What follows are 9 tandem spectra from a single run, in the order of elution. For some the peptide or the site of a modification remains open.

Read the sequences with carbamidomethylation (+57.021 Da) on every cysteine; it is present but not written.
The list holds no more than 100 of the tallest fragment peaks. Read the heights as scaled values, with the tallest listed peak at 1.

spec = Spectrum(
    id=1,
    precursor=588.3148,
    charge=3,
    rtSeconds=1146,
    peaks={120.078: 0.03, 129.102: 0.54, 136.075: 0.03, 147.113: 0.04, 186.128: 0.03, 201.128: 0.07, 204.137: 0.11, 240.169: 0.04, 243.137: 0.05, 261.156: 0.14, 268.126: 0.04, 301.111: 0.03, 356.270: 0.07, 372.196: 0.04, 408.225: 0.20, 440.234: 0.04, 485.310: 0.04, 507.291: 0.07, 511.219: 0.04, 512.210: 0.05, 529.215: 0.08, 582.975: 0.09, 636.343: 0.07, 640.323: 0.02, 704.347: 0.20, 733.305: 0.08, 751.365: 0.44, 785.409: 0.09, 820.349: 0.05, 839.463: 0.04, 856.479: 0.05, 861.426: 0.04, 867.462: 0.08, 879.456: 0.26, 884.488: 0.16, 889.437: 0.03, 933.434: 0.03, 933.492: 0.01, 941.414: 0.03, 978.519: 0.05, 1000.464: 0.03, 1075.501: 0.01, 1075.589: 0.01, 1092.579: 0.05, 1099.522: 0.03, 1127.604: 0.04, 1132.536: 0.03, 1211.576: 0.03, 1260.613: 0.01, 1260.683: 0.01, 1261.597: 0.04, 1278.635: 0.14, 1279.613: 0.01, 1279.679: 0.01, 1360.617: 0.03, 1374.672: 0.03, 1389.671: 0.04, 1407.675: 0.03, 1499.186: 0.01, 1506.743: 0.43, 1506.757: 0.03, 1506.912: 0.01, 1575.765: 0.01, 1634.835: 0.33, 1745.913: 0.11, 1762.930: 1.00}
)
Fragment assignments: none
Proposed sequence: unidentified
Neutral mass: 1761.923 Da

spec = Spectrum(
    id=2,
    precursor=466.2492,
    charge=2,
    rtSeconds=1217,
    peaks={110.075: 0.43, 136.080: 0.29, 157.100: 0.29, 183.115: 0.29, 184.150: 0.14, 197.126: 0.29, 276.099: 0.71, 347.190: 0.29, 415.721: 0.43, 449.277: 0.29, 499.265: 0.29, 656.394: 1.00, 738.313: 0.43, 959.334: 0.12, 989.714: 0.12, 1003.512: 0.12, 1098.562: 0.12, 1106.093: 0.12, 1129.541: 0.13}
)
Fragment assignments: none
Proposed sequence: no reliable match
Neutral mass: 930.484 Da

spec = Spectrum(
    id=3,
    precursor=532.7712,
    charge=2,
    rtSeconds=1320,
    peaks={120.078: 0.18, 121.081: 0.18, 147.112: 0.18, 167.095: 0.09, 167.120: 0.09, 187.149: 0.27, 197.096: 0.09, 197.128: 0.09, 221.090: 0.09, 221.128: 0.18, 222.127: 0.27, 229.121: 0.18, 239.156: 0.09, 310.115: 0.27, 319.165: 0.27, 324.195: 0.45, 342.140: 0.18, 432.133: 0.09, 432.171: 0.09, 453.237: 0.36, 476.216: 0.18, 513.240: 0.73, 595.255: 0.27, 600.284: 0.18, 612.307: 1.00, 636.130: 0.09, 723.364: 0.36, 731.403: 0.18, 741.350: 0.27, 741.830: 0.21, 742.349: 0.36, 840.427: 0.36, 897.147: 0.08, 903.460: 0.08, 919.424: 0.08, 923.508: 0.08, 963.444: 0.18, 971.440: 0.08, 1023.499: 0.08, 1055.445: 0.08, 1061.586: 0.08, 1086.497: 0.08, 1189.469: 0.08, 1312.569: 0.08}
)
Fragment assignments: none
Proposed sequence: no confident match
Neutral mass: 1063.528 Da

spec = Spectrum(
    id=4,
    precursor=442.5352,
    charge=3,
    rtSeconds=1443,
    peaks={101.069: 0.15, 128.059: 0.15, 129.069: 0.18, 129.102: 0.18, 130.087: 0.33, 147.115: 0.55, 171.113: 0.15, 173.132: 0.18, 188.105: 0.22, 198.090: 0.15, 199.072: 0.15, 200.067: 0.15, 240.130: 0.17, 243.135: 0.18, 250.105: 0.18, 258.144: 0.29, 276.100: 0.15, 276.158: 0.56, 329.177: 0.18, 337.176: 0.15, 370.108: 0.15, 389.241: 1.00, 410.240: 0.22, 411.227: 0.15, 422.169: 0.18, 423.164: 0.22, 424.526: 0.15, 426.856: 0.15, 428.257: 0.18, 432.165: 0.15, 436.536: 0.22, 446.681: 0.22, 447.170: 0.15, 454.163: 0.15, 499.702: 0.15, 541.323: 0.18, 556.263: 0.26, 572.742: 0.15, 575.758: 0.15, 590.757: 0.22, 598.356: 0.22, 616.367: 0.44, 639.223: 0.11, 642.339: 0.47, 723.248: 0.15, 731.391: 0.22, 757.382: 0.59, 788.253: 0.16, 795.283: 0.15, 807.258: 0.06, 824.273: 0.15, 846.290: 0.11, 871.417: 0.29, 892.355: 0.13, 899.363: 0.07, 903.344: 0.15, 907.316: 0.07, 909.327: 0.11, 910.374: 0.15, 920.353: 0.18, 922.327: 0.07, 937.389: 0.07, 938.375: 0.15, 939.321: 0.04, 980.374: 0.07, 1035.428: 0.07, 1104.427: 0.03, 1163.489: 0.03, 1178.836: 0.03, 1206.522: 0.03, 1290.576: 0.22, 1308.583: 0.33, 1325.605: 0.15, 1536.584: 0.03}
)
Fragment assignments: none
Proposed sequence: no reliable match
Neutral mass: 1324.584 Da

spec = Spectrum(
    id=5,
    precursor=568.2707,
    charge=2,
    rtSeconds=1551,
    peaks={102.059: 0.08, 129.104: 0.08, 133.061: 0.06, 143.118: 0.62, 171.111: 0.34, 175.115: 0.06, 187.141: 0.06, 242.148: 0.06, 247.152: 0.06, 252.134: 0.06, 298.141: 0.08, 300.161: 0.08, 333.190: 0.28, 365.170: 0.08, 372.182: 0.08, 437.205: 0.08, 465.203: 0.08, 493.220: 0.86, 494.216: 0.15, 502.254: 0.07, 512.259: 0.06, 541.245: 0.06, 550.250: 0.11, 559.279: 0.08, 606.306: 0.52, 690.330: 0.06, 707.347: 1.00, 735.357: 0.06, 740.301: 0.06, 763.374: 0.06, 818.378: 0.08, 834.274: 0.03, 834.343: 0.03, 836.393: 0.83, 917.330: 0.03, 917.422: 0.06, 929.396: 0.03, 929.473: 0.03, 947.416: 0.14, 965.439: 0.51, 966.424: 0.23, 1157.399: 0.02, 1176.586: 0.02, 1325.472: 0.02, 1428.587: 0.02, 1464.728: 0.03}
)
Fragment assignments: none
Proposed sequence: unassigned
Neutral mass: 1134.527 Da

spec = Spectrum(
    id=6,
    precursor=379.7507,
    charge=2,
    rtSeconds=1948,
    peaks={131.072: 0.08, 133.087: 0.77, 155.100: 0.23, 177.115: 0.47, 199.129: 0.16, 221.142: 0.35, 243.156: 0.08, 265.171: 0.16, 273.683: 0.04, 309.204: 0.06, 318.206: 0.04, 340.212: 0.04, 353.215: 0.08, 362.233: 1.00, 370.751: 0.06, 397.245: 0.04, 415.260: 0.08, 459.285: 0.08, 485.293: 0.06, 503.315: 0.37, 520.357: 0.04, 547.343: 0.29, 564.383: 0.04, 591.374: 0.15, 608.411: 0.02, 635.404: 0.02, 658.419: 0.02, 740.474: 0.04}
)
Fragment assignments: none
Proposed sequence: not identified
Neutral mass: 757.487 Da

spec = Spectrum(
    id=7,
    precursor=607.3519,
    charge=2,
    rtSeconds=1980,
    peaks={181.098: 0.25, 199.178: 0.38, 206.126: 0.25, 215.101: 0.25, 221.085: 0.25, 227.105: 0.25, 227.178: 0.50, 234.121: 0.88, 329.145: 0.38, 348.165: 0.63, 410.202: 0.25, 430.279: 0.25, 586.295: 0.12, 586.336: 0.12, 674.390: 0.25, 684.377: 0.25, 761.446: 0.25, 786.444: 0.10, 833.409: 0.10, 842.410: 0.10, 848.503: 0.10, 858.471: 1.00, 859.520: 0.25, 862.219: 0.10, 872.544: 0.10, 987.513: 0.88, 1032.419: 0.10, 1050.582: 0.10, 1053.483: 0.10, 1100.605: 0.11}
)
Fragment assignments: none
Proposed sequence: not identified
Neutral mass: 1212.689 Da

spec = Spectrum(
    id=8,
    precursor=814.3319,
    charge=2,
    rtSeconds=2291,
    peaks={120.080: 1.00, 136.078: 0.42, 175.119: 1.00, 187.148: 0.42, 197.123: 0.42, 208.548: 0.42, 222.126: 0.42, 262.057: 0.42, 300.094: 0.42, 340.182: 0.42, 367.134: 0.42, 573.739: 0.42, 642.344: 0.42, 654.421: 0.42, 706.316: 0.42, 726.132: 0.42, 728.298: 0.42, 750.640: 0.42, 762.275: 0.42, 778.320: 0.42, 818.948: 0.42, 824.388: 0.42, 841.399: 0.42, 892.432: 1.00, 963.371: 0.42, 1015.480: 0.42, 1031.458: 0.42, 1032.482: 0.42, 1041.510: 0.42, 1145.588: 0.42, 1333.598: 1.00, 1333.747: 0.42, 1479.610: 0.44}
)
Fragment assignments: none
Proposed sequence: no reliable match
Neutral mass: 1626.649 Da

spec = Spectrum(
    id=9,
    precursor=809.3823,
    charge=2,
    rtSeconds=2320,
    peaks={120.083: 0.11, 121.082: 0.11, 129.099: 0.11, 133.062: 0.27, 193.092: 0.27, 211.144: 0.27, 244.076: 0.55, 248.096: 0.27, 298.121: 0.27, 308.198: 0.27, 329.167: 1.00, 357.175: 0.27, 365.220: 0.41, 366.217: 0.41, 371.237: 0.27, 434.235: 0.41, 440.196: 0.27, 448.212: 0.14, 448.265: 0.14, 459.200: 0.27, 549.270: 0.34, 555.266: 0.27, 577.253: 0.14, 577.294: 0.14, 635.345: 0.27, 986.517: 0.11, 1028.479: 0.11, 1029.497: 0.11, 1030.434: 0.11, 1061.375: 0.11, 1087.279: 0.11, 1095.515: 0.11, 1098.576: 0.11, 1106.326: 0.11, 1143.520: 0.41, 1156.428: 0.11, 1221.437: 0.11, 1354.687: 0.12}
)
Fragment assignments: none
Proposed sequence: no peptide assigned
Neutral mass: 1616.750 Da

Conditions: Organism: Cicer arietinum. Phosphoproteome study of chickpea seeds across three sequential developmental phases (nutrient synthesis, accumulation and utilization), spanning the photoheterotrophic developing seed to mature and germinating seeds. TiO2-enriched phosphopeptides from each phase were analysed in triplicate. The sample: material: seed; extract: TiO2 phosphopeptide enrichment. Digestion was done with trypsin. Tandem mass spectra were obtained on TripleTOF 6600.